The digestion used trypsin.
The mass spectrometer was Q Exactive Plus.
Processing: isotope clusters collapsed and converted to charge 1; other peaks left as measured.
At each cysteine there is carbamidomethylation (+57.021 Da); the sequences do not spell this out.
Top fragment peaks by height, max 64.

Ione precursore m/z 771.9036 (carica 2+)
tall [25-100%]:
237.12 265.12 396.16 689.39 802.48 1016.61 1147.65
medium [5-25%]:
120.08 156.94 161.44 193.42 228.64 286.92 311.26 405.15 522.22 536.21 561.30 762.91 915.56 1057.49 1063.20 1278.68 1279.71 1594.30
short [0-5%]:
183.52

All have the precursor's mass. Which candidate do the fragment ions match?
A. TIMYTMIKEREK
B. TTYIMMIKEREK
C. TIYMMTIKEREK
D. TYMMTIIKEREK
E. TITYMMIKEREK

Best fit: D
Count of matched b and y ions: 3 for A, 3 for B, 3 for C, 8 for D and 3 for E.

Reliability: 0.99
What each peak is: 237.12 a2, 265.12 b2, 1016.61 y8, 802.48 y6, 396.16 b3, 1147.65 y9, 689.39 y5, 915.56 y7, 561.30 y4